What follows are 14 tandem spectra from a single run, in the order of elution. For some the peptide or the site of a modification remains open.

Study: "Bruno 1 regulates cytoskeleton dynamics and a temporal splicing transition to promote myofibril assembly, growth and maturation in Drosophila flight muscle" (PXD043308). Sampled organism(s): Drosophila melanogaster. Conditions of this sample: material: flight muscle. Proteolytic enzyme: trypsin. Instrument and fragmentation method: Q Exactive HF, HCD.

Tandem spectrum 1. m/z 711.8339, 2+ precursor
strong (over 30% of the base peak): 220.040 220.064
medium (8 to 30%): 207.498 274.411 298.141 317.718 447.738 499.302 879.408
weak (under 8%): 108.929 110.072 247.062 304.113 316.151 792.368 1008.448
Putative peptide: ESVVESSKDDAEK (90%)
Precursor error: +0.7 ppm
Matched peaks:
298.141	b3-H2O
316.151	b3
792.368	y7
879.408	y8
1008.448	y9

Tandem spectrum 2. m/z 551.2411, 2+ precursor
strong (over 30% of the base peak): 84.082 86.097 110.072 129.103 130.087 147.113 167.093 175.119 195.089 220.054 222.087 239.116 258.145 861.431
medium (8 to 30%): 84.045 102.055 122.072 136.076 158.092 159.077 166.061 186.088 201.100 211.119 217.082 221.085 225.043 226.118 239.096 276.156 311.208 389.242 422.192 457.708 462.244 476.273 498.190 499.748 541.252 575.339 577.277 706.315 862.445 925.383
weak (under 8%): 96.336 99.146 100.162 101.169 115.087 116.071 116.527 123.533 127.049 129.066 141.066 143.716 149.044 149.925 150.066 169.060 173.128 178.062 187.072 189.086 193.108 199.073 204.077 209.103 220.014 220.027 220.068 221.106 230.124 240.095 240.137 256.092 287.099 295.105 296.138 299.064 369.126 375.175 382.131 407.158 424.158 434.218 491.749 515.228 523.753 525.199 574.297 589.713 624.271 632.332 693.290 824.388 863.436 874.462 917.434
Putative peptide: unidentified

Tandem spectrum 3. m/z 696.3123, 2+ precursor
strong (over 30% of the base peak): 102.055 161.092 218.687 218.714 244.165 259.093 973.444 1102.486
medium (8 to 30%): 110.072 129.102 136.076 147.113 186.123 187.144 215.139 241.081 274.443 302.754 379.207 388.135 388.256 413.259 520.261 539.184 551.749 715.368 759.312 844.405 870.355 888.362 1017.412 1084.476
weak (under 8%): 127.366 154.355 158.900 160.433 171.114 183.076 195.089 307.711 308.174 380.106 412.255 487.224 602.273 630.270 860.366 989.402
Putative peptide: unassigned

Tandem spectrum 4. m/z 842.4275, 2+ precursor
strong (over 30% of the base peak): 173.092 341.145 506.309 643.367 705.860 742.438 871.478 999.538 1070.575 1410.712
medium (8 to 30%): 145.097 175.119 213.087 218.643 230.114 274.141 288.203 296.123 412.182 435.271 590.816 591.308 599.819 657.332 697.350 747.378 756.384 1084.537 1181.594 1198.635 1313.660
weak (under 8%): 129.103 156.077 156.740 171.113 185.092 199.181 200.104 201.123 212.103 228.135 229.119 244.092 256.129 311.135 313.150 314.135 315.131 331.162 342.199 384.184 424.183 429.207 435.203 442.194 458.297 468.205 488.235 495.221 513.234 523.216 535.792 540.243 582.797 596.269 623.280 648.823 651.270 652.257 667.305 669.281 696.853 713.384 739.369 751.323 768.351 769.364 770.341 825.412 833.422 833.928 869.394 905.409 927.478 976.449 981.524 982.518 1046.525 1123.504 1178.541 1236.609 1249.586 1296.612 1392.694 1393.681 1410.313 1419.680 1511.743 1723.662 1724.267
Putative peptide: no peptide assigned

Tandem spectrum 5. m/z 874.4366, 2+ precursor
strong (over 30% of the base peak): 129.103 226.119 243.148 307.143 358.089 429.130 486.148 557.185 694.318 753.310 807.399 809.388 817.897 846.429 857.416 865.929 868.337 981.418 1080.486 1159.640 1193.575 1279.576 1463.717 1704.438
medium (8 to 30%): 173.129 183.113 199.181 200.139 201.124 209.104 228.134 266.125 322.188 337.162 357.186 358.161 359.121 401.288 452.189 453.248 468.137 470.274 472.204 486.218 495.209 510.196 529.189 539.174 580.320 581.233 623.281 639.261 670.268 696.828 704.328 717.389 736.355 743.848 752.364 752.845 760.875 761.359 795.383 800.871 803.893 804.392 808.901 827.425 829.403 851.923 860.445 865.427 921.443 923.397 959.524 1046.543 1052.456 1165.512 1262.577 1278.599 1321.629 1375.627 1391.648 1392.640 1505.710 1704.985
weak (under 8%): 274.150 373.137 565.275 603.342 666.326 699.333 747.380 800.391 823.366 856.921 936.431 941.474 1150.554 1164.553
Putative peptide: no peptide assigned

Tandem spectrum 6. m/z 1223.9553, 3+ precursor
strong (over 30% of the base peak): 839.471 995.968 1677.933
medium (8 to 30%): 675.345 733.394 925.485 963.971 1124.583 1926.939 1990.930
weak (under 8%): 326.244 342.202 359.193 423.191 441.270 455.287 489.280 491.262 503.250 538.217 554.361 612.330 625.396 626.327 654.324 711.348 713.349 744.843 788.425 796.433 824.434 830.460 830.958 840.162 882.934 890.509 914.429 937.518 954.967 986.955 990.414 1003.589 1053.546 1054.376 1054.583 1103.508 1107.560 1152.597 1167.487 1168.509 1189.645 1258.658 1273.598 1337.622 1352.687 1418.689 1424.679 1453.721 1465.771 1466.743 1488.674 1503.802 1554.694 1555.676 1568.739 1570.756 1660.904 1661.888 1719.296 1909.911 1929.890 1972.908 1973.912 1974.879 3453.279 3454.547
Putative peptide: unassigned

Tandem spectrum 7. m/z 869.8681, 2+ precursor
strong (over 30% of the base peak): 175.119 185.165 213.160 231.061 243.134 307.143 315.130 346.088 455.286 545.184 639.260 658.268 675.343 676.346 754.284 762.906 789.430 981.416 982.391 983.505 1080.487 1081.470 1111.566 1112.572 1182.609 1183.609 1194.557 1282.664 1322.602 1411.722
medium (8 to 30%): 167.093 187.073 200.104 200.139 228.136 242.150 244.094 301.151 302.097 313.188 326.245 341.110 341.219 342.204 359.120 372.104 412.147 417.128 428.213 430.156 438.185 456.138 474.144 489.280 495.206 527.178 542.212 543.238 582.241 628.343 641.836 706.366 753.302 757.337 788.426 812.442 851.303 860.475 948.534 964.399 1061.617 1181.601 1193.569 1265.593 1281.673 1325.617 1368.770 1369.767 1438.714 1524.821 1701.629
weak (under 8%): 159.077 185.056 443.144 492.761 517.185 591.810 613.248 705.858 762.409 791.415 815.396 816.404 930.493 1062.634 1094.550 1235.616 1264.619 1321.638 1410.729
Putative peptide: no reliable match

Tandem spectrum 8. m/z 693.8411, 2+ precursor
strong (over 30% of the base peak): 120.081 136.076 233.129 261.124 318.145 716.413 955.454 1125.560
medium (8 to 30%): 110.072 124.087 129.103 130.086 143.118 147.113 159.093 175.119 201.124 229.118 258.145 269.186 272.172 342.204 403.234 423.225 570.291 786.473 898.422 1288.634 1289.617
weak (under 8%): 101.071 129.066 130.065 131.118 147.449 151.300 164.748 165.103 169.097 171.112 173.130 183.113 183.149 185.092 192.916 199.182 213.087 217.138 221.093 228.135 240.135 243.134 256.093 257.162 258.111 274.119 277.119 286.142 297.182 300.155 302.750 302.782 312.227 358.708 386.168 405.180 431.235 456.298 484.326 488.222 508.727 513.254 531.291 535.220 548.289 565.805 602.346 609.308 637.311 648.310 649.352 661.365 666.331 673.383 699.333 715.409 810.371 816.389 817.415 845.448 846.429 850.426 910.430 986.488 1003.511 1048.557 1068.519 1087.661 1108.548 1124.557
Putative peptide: unidentified

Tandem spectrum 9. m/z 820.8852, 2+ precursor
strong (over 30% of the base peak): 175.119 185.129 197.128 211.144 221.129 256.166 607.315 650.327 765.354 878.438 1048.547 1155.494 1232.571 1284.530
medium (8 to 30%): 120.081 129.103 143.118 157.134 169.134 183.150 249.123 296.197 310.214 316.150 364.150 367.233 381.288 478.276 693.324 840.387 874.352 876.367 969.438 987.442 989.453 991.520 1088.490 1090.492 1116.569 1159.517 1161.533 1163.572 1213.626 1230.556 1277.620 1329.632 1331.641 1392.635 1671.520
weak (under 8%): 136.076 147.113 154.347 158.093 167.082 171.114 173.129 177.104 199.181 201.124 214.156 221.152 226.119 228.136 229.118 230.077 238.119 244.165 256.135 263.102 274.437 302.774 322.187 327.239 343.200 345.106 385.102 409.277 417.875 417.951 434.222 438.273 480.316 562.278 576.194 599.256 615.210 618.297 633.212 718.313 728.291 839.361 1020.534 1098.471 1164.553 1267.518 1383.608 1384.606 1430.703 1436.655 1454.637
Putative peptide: unidentified

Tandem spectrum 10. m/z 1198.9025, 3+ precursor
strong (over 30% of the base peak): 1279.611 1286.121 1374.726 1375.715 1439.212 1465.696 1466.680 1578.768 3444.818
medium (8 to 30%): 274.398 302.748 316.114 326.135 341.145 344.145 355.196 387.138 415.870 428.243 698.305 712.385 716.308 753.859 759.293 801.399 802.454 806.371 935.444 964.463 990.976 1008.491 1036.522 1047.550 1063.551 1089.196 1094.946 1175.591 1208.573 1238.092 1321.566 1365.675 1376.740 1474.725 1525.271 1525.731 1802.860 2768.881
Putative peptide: no reliable match

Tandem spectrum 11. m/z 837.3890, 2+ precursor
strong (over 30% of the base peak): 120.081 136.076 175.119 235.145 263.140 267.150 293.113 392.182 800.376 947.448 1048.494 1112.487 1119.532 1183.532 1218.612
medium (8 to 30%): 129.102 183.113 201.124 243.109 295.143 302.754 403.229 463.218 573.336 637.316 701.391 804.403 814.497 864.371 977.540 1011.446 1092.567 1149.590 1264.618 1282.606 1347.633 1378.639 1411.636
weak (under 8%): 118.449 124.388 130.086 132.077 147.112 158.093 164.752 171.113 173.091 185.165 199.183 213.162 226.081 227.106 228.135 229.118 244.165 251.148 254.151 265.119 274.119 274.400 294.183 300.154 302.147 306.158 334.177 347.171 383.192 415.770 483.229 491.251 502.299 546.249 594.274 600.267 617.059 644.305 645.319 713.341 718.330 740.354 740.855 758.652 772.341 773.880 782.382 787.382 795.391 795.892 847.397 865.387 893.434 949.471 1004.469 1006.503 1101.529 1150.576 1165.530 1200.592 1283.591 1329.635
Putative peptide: VYEVATFYTM[Oxidation]FMR (95%)
Precursor error: +0.3 ppm
Matched peaks:
120.081	imm(F)
136.076	imm(Y)
158.093	y1-NH3
171.113	VA internal
173.091	AT internal
175.119	y1
201.124	EV-CO internal
229.118	EV internal
235.145	a2
263.140	b2
265.119	YT internal
293.113	YE internal
300.154	EVA internal
306.158	y2
392.182	b3
463.218	YEVA internal
491.251	b4
600.267	y4
637.316	y5-CH4SO
645.319	b6-H2O
800.376	y6-CH4SO
864.371	y6
947.448	y7-CH4SO
1011.446	y7
1048.494	y8-CH4SO
1112.487	y8
1119.532	y9-CH4SO
1165.530	y9-H2O
1183.532	y9
1282.606	y10
1411.636	y11

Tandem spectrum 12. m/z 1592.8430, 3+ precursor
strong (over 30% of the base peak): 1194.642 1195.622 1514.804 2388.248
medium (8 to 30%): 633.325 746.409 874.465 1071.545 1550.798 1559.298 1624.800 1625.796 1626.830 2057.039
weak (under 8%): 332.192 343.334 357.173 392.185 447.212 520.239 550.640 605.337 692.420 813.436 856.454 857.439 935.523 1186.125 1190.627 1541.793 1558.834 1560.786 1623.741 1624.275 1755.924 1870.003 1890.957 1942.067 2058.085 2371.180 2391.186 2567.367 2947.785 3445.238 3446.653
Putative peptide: none found

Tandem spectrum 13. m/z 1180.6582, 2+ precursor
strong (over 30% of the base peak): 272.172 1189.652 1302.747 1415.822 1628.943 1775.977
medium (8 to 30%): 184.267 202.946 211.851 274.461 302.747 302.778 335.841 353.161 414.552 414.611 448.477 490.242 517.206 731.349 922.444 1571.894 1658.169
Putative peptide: TIPSWFGGVLLSEYVLNLVPR (90%)
Precursor error: +3.3 ppm
Matched peaks:
272.172	y2
1189.652	y10
1302.747	y11
1415.822	y12
1571.894	y14
1628.943	y15
1775.977	y16

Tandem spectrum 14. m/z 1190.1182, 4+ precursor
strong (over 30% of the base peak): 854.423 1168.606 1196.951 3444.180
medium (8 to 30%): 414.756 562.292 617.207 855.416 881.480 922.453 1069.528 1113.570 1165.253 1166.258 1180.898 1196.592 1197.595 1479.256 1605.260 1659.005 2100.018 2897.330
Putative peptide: unknown